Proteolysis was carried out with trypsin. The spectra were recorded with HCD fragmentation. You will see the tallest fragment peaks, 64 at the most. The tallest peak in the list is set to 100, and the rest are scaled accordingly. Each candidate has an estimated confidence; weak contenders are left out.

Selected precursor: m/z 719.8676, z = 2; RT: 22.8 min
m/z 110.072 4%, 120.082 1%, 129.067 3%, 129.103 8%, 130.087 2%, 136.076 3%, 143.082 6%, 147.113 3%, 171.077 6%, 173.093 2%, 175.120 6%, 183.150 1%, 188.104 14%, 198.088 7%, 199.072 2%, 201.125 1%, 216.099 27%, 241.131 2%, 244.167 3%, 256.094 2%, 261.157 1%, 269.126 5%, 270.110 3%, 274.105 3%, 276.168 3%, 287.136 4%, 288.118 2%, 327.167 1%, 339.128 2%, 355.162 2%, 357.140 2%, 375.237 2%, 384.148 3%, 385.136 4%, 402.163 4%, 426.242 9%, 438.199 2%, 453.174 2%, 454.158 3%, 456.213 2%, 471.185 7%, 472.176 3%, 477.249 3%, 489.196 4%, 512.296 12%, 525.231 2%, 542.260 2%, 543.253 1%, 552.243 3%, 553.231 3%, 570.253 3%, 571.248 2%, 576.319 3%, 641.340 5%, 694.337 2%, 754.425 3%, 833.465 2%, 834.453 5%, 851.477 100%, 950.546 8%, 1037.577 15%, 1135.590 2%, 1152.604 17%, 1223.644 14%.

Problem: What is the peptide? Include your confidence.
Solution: NTADSVPLEHVTR - near certain, 99%

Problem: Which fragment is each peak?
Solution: 110.072 imm H; 173.093 int. TA; 175.120 y(1)+; 188.104 a(2)+; 198.088 b(2)-H2O+; 199.072 b(2)-NH3+; 201.125 int. VT; 216.099 b(2)+; 256.094 int. ADS-H2O; 269.126 b(3)-H2O+; 270.110 b(3)-NH3+; 274.105 int. ADS; 276.168 y(2)+; 287.136 b(3)+; 288.118 int. TAD; 375.237 y(3)+; 385.136 b(4)-NH3+; 402.163 b(4)+; 426.242 y(7)++; 471.185 b(5)-H2O+; 477.249 int. PLEH; 489.196 b(5)+; 512.296 y(4)+; 570.253 b(6)-H2O+; 576.319 int. PLEHV; 641.340 y(5)+; 754.425 y(6)+; 833.465 y(7)-H2O+; 834.453 y(7)-NH3+; 851.477 y(7)+; 950.546 y(8)+; 1037.577 y(9)+; 1152.604 y(10)+; 1223.644 y(11)+

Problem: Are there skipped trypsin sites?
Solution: Zero missed sites.